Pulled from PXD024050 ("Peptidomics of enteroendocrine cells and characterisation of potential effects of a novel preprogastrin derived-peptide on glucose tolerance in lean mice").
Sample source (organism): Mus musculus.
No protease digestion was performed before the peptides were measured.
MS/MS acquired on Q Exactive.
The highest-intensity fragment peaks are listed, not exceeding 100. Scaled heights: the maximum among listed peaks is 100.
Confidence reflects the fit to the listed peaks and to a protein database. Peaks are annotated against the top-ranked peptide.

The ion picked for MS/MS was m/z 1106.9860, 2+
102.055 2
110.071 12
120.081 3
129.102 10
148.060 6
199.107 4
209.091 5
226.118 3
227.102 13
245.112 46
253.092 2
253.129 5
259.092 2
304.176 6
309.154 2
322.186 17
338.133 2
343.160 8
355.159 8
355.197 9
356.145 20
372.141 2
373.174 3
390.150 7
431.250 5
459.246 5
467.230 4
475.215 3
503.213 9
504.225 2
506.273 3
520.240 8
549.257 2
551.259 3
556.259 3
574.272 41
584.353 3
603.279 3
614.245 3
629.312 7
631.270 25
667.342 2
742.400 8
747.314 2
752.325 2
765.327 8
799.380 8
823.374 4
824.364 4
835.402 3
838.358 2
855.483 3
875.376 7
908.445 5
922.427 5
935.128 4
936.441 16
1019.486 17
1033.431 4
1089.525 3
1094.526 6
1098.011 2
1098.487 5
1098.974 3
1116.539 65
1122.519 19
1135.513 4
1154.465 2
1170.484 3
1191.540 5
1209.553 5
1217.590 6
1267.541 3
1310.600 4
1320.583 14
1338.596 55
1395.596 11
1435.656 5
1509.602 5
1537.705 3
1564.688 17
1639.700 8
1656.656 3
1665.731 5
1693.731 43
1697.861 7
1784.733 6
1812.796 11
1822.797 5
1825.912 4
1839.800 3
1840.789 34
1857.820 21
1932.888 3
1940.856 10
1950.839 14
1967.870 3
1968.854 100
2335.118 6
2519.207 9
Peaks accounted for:
148.060,y1+ +E
245.112,y2+ +P
373.174,y3+ +Q
520.240,y4+ +F
875.376,y7+ +PEE
1639.700,y13+
322.186,b3+ +ALH
459.246,b4+ +H
574.272,b5+ +D
799.380,b7+ +PQ
936.441,b8+ +H
1122.519,b9+ +W
1209.553,b10+ +S
1338.596,b11+ +E
1435.656,b12+ +P
1564.688,b13+ +E
1693.731,b14+ +E
1840.789,b15+ +F
1968.854,b16+ +Q
227.102,y2-H2O+
355.159,y3-H2O+
356.145,y3-NH3+
503.213,y4-NH3+
631.270,y5-H2O+
304.176,b3-H2O+
556.259,b5-H2O+
1191.540,b10-H2O+
1320.583,b11-H2O+
838.358,b14-H2O++
1822.797,b15-H2O+
1950.839,b16-H2O+
431.250,a4+
908.445,a8+
1094.526,a9+
1310.600,a11+
1665.731,a14+
1812.796,a15+
1940.856,a16+
226.118,internal PQ
253.092,internal HD
259.092,internal EE
390.150,internal HHD
549.257,internal PQHW
765.327,internal PQHWSE
102.055,E immonium
110.071,H immonium
120.081,F immonium
Best candidate: ALHHDPQHWSEPEEFQPE
Probability: 0.99
Other contenders: nothing close
Modifications: none; Theoretical neutral mass: 2211.9610 Da; Error: -1.6 ppm; Bonds covered: 14 of 17; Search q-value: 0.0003